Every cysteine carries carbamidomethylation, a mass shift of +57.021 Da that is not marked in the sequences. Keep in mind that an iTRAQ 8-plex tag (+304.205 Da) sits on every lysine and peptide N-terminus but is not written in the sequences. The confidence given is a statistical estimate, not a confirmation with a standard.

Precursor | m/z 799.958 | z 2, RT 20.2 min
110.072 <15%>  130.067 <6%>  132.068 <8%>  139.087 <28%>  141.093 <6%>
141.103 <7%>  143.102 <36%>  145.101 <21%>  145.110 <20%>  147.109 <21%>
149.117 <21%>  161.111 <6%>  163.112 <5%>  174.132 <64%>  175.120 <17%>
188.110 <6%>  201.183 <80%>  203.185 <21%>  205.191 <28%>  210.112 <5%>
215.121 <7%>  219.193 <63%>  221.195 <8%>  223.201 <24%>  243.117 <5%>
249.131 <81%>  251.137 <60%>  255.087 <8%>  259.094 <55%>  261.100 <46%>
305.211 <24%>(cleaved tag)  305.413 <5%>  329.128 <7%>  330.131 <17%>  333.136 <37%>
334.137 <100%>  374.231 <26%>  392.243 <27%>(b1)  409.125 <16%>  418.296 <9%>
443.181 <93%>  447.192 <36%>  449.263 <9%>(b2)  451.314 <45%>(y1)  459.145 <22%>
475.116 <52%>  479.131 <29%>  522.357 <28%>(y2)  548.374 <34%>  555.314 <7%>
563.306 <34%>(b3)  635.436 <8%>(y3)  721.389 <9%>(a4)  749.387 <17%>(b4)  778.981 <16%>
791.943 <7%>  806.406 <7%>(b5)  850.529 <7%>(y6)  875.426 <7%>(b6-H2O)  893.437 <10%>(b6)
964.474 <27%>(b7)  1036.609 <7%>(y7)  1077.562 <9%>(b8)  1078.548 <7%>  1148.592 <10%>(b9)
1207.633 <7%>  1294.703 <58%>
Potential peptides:
1) SGNWGSAIAK 0.99
Calculated mass: 1597.9038 Da | Share of listed intensity explained: 17% | Bonds covered: 9 of 9 | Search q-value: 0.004 | Order not shown by the fragments: none

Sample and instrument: Proteolytic enzyme: trypsin. Instrument of acquisition: Q Exactive.